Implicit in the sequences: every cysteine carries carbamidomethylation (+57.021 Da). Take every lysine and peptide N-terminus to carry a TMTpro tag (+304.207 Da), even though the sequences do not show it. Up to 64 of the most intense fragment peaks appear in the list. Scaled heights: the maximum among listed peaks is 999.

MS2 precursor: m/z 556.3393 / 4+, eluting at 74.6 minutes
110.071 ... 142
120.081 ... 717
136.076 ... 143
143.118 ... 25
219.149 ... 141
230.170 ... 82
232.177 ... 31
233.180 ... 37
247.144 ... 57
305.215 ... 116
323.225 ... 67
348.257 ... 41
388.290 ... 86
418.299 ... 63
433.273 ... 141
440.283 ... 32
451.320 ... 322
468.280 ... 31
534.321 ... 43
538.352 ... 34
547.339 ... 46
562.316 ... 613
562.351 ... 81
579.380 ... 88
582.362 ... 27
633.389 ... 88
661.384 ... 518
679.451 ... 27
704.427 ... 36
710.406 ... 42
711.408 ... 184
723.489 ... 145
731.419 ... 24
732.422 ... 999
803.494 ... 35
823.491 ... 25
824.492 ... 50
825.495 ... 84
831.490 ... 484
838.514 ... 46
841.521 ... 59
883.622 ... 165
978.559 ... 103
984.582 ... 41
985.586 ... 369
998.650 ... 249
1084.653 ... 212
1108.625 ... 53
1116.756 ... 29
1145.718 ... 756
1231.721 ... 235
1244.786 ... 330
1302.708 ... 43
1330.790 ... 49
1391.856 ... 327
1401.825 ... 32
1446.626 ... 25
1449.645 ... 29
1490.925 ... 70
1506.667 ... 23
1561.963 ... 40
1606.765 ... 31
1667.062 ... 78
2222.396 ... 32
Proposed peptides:
1. QEVAVFVFDKK | 99%
PTMs: only the fixed ones | Elemental formula: C86[13C]21H171N17[15N]6O26 | Monoisotopic mass: 2221.3292 Da | Error: -0.5 ppm | Intensity explained: 68% | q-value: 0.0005 | Measured neutral mass: 2221.328 Da
Ions assigned: y1+ 451.320, y2+ 883.622, y3+ 998.650, y4+ 1145.718, y5+ 1244.786, y6+ 1391.856, y7+ 1490.925, y8+ 1561.963, b1+ 433.273, b2+ 562.316, b3+ 661.384, b4+ 732.422, b5+ 831.490, b6+ 978.559, a2+ 534.321, a3+ 633.389, a4+ 704.427, a5+ 803.494, internal-VF-CO 219.149, internal-VF 247.144, Imm-F 120.081, whole tag 305.215

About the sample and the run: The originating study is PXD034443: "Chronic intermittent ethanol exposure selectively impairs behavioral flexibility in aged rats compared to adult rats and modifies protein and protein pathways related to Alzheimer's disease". The material is from Rattus norvegicus. Recorded for this sample: material: hippocampus; time: aged (70 weeks old at start); tmt mix: ethanol gavage and water gavage rats; fraction: 13. Proteins were subjected to digestion with trypsin. Mass spectrometer: Q Exactive HF.